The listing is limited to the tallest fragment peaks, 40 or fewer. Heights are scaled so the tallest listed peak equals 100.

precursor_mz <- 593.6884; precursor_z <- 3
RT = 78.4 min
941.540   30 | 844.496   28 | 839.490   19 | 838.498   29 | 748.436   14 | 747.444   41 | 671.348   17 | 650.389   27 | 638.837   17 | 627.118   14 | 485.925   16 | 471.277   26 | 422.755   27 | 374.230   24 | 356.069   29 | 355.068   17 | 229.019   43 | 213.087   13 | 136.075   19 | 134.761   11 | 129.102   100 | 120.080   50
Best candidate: KTPELGIVPPPPIPRPA [90%]
Formula: C84H139N21O21
Monoisotopic mass: 1778.0454 Da
Mass error: -1.2 ppm
Bonds covered: 4 of 16
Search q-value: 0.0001
Species: Homo sapiens
Measured neutral mass: 1778.043 Da
Annotation: y7++ at 374.230, y8++ at 422.755, y9++ at 471.277, y6 at 650.389, y7 at 747.444, b8 at 838.498, y8 at 844.496, y9 at 941.540

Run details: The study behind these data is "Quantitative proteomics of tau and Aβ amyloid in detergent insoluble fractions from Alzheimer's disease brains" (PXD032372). The material is from Homo sapiens. Conditions of this sample: material: frontal cortex; clinical group: Alzheimer's disease. The protease used was Lys-N. The spectra come from Orbitrap Eclipse, and fragmentation was by HCD.